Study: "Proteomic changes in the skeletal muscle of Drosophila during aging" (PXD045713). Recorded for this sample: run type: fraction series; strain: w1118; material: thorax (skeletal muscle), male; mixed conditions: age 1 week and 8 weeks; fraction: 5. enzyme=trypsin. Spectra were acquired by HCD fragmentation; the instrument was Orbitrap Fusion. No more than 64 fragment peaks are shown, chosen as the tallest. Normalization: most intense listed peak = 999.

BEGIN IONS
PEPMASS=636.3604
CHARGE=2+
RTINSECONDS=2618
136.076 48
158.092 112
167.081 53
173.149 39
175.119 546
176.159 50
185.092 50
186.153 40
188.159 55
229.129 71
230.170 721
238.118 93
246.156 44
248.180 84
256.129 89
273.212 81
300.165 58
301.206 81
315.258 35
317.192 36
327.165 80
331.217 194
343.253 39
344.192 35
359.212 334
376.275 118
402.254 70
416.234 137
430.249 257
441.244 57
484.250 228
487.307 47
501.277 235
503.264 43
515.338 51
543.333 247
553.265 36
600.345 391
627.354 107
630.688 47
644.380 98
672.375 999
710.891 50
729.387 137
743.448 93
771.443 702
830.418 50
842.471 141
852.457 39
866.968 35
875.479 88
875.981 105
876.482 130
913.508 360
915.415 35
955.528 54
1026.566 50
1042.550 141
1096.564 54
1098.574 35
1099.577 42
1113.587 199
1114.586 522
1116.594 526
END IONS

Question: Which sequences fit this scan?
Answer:
1. (tmt)-EALEVPSAAR: 99%

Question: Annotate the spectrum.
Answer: 672.375 = b4 | 230.170 = whole tag | 771.443 = b5 | 175.119 = y1 | 600.345 = y6 | 913.508 = y9 | 359.212 = b1 | 430.249 = b2 | 543.333 = b3 | 501.277 = y5 | 484.250 = y5-NH3 | 331.217 = a1 | 842.471 = y8 | 729.387 = y7 | 158.092 = y1-NH3 | 627.354 = precursor-H2O^2+ | 644.380 = a4 | 743.448 = a5 | 238.118 = int PSA-H2O | 256.129 = int PSA | 327.165 = int PSAA | 229.129 = y2-NH3 | 402.254 = a2 | 300.165 = y3-NH3 | 955.528 = b7 | 167.081 = int PS-H2O | 515.338 = a3 | 185.092 = int PS | 1026.566 = b8 | 246.156 = y2 | 317.192 = y3

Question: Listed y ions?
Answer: y1, y2, y3, y5, y6, y7, y8 and y9.